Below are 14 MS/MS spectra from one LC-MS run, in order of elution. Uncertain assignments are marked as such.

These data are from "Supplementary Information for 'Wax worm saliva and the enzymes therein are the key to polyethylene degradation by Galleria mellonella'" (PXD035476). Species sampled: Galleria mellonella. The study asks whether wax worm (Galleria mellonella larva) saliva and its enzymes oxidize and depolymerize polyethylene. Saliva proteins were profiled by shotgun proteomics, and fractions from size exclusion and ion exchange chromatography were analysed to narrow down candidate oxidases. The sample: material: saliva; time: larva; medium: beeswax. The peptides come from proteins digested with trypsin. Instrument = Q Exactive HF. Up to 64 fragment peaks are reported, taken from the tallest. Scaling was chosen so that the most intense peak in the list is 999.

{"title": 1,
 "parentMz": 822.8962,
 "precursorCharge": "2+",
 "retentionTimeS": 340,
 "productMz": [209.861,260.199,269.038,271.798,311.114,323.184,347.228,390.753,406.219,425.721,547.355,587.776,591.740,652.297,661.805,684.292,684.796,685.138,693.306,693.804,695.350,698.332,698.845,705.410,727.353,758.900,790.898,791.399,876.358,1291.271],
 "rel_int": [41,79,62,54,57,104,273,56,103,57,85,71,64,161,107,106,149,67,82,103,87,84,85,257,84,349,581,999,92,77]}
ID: KGHM(ox)AM(ox)HDGTTVSLK - probable
Precursor error: +1.1 ppm
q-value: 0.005
Stretches of unproven order: K1-H3, M4-D8, G9-T10, T11-V12, L14-K15
Matched peaks:
- y2, 260.20
- y3, 347.23
- y5, 547.36
- y7, 705.41
- y12^2, 661.81
- b3, 323.18
- b13^2, 693.31
- b4-64, 406.22
- b11-17^2, 591.74
- b13-18^2, 684.29
- b13-17^2, 684.80
- parent-64^2, 790.90
- b13^2 13C, 693.80
- parent-64^2 13C, 791.40

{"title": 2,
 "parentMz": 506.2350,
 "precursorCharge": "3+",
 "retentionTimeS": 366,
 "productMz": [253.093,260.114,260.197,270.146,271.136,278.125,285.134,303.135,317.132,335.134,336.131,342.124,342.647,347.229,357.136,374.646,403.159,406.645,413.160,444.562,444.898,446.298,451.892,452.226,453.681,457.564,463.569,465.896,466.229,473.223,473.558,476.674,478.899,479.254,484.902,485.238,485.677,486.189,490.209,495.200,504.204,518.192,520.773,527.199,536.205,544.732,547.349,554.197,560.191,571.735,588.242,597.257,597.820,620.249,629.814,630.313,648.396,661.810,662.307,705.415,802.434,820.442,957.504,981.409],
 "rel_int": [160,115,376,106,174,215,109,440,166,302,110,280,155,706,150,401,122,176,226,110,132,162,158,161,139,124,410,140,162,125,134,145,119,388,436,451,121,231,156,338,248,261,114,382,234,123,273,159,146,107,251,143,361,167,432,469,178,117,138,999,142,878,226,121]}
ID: GHM(ox)AM(ox)HDGTTVSLK - secure
Precursor error: +1.4 ppm
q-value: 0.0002
Stretches of unproven order: G1-H2, L13-K14
Matched peaks:
- y2, 260.20
- y3, 347.23
- y4, 446.30
- y5, 547.35
- y6, 648.40
- y7, 705.42
- y8, 820.44
- y9, 957.50
- y9^2, 479.25
- y12^2, 661.81
- b3, 342.12
- b4, 413.16
- b5, 560.19
- b7^2, 406.65
- b9^2, 485.68
- b10^2, 536.21
- y8-18, 802.43
- b3-64, 278.13
- b9-18^2, 476.67
- b10-18^2, 527.20
- b12-18^2, 620.25
- parent-64^3, 484.90
- int HD, 253.09
- parent-64^3 13C, 485.24
- y12^2 13C, 662.31

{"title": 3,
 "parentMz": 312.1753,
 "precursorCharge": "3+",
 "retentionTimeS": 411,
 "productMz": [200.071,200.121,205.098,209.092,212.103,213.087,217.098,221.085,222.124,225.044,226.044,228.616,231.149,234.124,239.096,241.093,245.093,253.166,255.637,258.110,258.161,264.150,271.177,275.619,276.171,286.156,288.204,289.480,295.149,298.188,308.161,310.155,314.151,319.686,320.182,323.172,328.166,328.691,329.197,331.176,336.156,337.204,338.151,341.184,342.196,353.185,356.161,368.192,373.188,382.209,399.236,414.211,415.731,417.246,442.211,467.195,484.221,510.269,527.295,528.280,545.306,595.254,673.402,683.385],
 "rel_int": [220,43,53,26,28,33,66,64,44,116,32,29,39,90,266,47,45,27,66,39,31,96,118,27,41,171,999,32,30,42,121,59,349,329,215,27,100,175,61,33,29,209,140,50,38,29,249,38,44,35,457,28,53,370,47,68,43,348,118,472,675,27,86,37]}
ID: NFKQELR - secure
Precursor error: +0.9 ppm
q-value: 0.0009
Stretches of unproven order: N1-F2, L6-R7
Matched peaks:
- y2, 288.20
- y3, 417.25
- y4, 545.31
- y5, 673.40
- y5^2, 337.20
- y2-17, 271.18
- y3-18, 399.24
- y3-18^2, 200.12
- y4-18, 527.30
- y4-17, 528.28
- y4-18^2, 264.15
- y5-17^2, 328.69
- b2-17, 245.09
- b3-17, 373.19
- a2, 234.12
- int QE, 258.11
- int FK, 276.17

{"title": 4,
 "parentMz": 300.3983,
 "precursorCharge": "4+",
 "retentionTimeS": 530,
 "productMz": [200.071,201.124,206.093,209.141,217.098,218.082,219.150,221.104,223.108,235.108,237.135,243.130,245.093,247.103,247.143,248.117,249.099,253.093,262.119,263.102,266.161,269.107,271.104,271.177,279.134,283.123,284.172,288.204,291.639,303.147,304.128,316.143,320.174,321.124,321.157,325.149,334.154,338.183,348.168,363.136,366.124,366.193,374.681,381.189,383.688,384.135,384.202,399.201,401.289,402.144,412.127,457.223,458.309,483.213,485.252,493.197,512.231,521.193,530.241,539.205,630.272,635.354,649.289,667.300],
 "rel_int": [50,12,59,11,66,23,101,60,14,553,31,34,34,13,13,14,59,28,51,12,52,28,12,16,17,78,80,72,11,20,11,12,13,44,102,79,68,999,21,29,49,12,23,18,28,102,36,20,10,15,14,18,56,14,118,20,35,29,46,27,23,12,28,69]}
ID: GEVFVHMDHK - probable
Precursor error: +3.3 ppm
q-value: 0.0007
Stretches of unproven order: E2-V3, H9-K10
Matched peaks:
- y2, 284.17
- y3, 399.20
- y4, 530.24
- y5, 667.30
- y5^2, 334.15
- y5^3, 223.11
- y6^2, 383.69
- y7^2, 457.22
- y9^3, 381.19
- y2-18, 266.16
- y4-18, 512.23
- y5-18, 649.29
- y5-18^2, 325.15
- y6-18^2, 374.68

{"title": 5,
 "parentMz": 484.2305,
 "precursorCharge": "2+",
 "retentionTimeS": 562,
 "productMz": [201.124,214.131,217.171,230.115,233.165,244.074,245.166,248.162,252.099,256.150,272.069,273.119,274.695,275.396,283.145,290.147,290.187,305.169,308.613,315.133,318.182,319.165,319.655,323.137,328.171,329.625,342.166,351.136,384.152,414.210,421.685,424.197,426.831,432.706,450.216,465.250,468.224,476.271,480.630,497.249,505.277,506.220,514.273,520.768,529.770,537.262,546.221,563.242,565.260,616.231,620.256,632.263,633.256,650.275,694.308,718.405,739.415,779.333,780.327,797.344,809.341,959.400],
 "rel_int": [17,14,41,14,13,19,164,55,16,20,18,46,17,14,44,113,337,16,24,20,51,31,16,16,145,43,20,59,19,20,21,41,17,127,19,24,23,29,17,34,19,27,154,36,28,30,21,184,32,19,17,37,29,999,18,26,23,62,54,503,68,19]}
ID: unassigned

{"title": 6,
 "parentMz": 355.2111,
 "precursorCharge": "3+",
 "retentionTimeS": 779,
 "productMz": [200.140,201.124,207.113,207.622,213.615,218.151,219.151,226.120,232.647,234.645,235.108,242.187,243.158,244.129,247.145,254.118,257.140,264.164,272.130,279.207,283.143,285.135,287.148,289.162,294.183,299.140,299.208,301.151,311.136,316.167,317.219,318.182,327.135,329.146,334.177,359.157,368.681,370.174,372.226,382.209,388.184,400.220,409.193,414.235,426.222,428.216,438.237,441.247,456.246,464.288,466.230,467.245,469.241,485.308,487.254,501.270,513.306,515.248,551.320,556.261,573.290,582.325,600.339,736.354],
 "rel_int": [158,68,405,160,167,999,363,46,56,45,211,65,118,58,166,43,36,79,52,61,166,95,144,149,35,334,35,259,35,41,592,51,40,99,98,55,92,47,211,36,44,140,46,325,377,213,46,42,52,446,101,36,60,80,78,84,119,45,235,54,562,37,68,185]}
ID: IKGDVSFVAK - secure
Precursor error: +3.9 ppm
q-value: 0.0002
Stretches of unproven order: I1-K2, A9-K10
Matched peaks:
- y2, 218.15
- y3, 317.22
- y4, 464.29
- y4^2, 232.65
- y5, 551.32
- b2, 242.19
- b3, 299.21
- b4, 414.24
- b4^2, 207.62
- b5, 513.31
- b6, 600.34
- y2-18, 200.14
- y2-17, 201.12
- b6-18, 582.33
- a5, 485.31
- int KGD, 301.15
- int VSF-18, 316.17
- int FVA, 318.18
- int VSF, 334.18
- int GDVS, 359.16
- int KGDV, 400.22

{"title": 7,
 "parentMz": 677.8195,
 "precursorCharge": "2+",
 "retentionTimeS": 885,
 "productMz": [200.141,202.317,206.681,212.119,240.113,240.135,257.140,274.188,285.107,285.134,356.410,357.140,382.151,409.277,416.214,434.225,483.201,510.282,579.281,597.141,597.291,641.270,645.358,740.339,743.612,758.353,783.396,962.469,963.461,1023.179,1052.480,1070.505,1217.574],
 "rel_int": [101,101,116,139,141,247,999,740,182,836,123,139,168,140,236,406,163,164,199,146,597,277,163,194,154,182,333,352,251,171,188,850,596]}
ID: HFDTASVYGTEK - probable
Precursor error: +3.2 ppm
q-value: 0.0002
Stretches of unproven order: D3-A5, S6-V7, G9-K12
Matched peaks:
- y4, 434.23
- y5, 597.29
- y7, 783.40
- y10, 1070.51
- y11, 1217.57
- b2, 285.13
- b7, 758.35
- y4-18, 416.21
- y5-18, 579.28
- y10-18, 1052.48
- b3-18, 382.15
- b4-18, 483.20
- b6-18, 641.27
- b7-18, 740.34
- a2, 257.14

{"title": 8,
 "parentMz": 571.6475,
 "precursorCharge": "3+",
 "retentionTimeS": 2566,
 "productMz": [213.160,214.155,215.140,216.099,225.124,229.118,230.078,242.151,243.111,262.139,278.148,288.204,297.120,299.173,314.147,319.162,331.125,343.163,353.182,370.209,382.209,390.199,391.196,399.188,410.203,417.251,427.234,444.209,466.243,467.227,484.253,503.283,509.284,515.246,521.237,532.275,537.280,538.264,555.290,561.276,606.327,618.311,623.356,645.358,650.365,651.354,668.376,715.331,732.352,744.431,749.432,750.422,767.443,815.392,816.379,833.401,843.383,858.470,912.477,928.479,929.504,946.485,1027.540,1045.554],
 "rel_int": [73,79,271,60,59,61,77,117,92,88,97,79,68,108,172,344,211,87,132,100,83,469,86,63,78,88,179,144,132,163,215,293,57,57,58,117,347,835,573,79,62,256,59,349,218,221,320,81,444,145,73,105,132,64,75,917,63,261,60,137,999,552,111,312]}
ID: QLQNAIVLTNDLAGDK - secure
Precursor error: +6.0 ppm
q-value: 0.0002
Stretches of unproven order: Q1-L2, D15-K16
Matched peaks:
- y2, 262.14
- y3, 319.16
- y4, 390.20
- y5, 503.28
- y6, 618.31
- y7, 732.35
- y8, 833.40
- y9, 946.49
- y10, 1045.55
- b2, 242.15
- b3, 370.21
- b4, 484.25
- b5, 555.29
- b6, 668.38
- b7, 767.44
- y7-17, 715.33
- y8-18, 815.39
- y8-17, 816.38
- y9-18, 928.48
- y10-18, 1027.54
- b2-17, 225.12
- b3-17, 353.18
- b4-18, 466.24
- b4-17, 467.23
- b5-18, 537.28
- b5-17, 538.26
- b6-18, 650.37
- b7-18, 749.43
- b7-17, 750.42
- a2, 214.16
- int IV, 213.16
- int LT, 215.14
- int TN, 216.10
- int DL, 229.12
- int ND, 230.08
- int QN, 243.11
- int NAI, 299.17
- int QNA, 314.15
- int TND, 331.13
- int NDL, 343.16
- int LQNA, 427.23
- int LTND, 444.21

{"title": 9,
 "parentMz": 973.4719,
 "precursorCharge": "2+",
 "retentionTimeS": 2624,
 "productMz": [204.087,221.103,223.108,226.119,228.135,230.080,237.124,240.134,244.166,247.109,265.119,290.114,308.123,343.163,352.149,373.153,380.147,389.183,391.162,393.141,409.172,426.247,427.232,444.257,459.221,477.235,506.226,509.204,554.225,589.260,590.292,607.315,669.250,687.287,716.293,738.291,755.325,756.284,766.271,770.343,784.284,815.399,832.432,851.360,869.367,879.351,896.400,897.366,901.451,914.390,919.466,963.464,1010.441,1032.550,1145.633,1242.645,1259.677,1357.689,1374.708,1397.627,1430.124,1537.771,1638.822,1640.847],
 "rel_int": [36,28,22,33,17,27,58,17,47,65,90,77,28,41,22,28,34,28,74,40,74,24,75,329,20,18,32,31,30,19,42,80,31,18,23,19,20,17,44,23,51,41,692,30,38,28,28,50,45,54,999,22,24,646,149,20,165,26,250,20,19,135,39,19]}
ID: GSYTYDNLISPQYPTAR - secure
Precursor error: +3.8 ppm
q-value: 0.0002
Stretches of unproven order: G1-S2, P11-Q12, P14-R17
Matched peaks:
- y4, 444.26
- y5, 607.32
- y7, 832.43
- y8, 919.47
- y9, 1032.55
- y10, 1145.63
- y11, 1259.68
- y12, 1374.71
- y13, 1537.77
- y14, 1638.82
- y15^2, 901.45
- b3, 308.12
- b4, 409.17
- b8, 914.39
- y4-18, 426.25
- y4-17, 427.23
- y5-17, 590.29
- y7-17, 815.40
- y11-17, 1242.65
- y12-17, 1357.69
- b3-18, 290.11
- b4-18, 391.16
- b5-18, 554.23
- b6-18, 669.25
- b7-17, 784.28
- b8-17, 897.37
- b9-17, 1010.44
- int PQ, 226.12
- int NL, 228.14
- int DN, 230.08
- int YT-28, 237.12
- int YT-18, 247.11
- int YT, 265.12
- int DNL, 343.16
- int SYT, 352.15
- int TYD, 380.15
- int PQY, 389.18
- int YDN, 393.14
- int YDNL, 506.23

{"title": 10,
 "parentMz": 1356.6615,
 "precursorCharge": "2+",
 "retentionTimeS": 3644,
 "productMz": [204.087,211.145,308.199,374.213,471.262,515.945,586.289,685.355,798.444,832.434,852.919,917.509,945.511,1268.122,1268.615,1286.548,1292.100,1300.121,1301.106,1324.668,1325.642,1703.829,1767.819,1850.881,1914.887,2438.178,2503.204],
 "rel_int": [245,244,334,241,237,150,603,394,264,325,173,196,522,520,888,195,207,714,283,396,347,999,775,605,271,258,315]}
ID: IPPIYDVFPSYFHNGEIM(ox)TTAQR - probable
Precursor error: +1.1 ppm
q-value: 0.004
Stretches of unproven order: I4-V7, P9-T20, A21-R23
Matched peaks:
- y3, 374.21
- y15, 1767.82
- y16, 1914.89
- y22^2, 1300.12
- b2, 211.15
- b3, 308.20
- b7, 798.44
- b8, 945.51
- y15-64, 1703.83
- y16-64, 1850.88
- y21-64, 2438.18
- y22-64^2, 1268.12
- parent-64^2, 1324.67
- int PPIY, 471.26
- int PPIYD, 586.29
- int PPIYDV, 685.36
- y22-64^2 13C, 1268.62

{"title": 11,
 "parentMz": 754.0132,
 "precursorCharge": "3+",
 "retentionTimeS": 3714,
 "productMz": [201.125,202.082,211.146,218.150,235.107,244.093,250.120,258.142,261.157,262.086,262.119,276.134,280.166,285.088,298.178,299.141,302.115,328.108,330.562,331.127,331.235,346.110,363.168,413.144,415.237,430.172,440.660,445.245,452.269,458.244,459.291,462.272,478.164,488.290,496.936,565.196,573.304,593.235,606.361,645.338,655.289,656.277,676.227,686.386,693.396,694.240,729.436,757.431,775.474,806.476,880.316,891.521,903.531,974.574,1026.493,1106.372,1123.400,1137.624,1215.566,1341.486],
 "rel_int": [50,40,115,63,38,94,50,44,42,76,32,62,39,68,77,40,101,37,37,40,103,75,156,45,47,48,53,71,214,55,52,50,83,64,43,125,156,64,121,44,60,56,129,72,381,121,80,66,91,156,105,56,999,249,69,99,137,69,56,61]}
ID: DTM(ox)NSEWDQYAPISFQLAK - secure
Precursor error: +1.0 ppm
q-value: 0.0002
Stretches of unproven order: D1-N4, D8-Q9, A18-K19
Matched peaks:
- y2, 218.15
- y3, 331.24
- y4, 459.29
- y5, 606.36
- y6, 693.40
- y7, 806.48
- y8, 903.53
- y8^2, 452.27
- y9, 974.57
- y10, 1137.62
- b4, 478.16
- b5, 565.20
- b6, 694.24
- b7, 880.32
- b9, 1123.40
- y2-17, 201.13
- b3-18, 346.11
- b6-18, 676.23
- b9-17, 1106.37
- int NS, 202.08
- int PI, 211.15
- int YA, 235.11
- int DQ, 244.09
- int M(ox)N, 262.09
- int FQ, 276.13
- int PIS-18, 280.17
- int PIS, 298.18
- int WD, 302.12
- int NSE, 331.13
- int QYA, 363.17
- int WDQ, 430.17
- int YAPI, 445.25
- int PISFQ, 573.30
- int WDQY, 593.24
- int PISFQL, 686.39

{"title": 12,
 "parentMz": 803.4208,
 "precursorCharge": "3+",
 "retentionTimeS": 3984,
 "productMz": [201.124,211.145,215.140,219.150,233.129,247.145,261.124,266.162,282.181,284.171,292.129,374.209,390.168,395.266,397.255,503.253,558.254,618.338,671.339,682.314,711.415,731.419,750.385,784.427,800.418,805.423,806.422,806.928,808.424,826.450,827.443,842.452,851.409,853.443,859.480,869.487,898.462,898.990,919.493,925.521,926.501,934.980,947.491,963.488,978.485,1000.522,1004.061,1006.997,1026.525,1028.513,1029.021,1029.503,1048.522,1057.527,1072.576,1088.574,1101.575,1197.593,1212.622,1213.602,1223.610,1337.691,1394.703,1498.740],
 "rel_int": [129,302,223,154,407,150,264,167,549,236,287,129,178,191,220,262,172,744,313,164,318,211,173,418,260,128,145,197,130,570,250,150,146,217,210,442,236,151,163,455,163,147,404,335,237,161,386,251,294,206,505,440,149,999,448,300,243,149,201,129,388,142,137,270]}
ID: IPAPYEIYPYLFDDSNILHK - probable
Precursor error: +12.7 ppm
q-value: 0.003
Stretches of unproven order: I1-P2, P4-E6, P9-D13, S15-I17, H19-K20
Matched peaks:
- y2, 284.17
- y3, 397.26
- y6, 711.42
- y7, 826.45
- b2, 211.15
- b3, 282.18
- b6, 671.34
- b7, 784.43
- b8, 947.49
- y2-18, 266.16
- y7-18, 808.42
- y16-17^2, 1007.00
- b9-18, 1026.53
- a8, 919.49
- int IYP, 374.21
- int PYE, 390.17
- int PYEI, 503.25
- int PAPYE, 558.25

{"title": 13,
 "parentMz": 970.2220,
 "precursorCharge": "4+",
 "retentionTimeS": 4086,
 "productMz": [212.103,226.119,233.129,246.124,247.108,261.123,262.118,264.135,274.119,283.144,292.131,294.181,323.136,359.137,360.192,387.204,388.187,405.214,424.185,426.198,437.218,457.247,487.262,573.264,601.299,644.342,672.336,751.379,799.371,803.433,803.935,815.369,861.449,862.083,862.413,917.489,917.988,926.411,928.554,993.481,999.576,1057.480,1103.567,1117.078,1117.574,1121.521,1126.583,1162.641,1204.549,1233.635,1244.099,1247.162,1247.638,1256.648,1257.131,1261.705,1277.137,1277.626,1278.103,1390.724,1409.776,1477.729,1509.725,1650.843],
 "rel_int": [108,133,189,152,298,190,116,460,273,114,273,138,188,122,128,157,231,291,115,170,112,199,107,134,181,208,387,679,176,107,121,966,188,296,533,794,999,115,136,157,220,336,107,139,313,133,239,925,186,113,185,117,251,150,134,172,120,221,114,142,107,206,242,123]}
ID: QYIVDNKPFGYPFDRPVTLPYYFNQPNM(ox)YFK - probable
Precursor error: -1.6 ppm
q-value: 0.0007
Stretches of unproven order: Q1-Y2, V4-K7, P8-Y22, N24-M28, F30-K31
Matched peaks:
- y2, 294.18
- y3, 457.25
- y8, 1057.48
- y9, 1204.55
- b2, 292.13
- b3, 405.21
- b7, 861.45
- y6-64, 751.38
- y7-17, 926.41
- y8-64, 993.48
- b2-18, 274.12
- b3-18, 387.20
- b3-17, 388.19
- b4-17, 487.26
- b5-18, 601.30
- b19-18^2, 1117.08
- b19-17^2, 1117.57
- b21-17^2, 1247.64
- a2, 264.14
- int PNM(ox), 359.14
- int PYY, 424.19

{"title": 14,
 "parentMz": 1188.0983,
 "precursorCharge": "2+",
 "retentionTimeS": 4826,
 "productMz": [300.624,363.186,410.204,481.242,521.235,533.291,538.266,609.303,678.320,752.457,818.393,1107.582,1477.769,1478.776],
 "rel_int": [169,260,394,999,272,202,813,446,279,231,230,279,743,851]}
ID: (pyro)-QLANAGASTTPSWFTNVLGLSEK - probable
Precursor error: +0.7 ppm
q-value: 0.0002
Stretches of unproven order: Q1-N4, S8-T10, P11-W13, F14-L18, G19-L20, S21-K23
Matched peaks:
- y3, 363.19
- y5, 533.29
- y10, 1107.58
- y13, 1477.77
- b4, 410.20
- b5, 481.24
- b6, 538.27
- b7, 609.30
- b6-17, 521.24
- b8-18, 678.32
- y13 13C, 1478.78